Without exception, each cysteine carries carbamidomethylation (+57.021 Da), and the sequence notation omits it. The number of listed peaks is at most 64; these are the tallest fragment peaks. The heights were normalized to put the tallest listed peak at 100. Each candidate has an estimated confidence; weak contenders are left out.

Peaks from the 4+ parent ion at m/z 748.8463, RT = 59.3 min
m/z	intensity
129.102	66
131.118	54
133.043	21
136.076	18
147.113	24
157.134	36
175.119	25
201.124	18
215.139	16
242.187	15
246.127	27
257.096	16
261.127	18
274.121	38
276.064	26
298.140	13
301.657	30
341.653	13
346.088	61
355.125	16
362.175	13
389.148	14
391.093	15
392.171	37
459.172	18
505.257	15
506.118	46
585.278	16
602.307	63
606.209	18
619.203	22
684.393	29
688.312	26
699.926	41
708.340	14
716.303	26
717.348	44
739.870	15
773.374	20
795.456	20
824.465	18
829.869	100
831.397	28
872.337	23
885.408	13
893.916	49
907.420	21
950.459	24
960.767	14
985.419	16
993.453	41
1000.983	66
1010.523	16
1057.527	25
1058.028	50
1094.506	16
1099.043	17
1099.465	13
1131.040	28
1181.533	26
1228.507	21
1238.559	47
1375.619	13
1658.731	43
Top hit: LCDDDIM(ox)LTIKPGEHGSTYGGNPLGCR, 0.99
Formula: C124H198N36O44S3
Calculated mass: 2991.3525 Da
Intensity explained: 65%
Protein: Ornithine aminotransferase, mitochondrial (OAT, P04181)
Protein's organism: Homo sapiens
Order taken from the database: L1-C2, P12-E14, Y19-G20, G21-N22, G25-C26
Assigned peaks: 829.869 (y16^2+); 1000.983 (y19^2+); 602.307 (y5); 346.088 (internal-DDD); 1058.028 (y20^2+ 13C); 893.916 (y17^2+); 1238.559 (y12); 506.118 (internal-CDDD); 1658.731 (y16); 993.453 (y9); 274.121 (b2); 392.171 (y3); 301.657 (y5^2+); 1131.040 (y21^2+); 246.127 (a2); 688.312 (y13^2+); 276.064 (internal-CD); 1181.533 (y11); 175.119 (y1); 1057.527 (y20^2+); 950.459 (y18^2+); 619.203 (b5); 133.043 (immonium C(cam)); 773.374 (y7); 136.076 (immonium Y); 459.172 (internal-DDDI); 261.127 (internal-IM(ox)); 1099.043 (y21-64^2+); 585.278 (y5-17); 215.139 (internal-LT); 1094.506 (y10); 242.187 (internal-IK); 505.257 (y4); 391.093 (internal-CDD); 389.148 (b3); 362.175 (internal-M(ox)LT); 885.408 (y17-17^2+); 1375.619 (y13)

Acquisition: The origin of the sample is Homo sapiens. Conditions of this sample: clinical group: histologically normal; time: fetal; material: gut; extract: basic reversed-phase peptide fractionation; method: basic reversed-phase fractionation, LTQ Orbitrap Elite; fraction: 24. The method of fragmentation was HCD.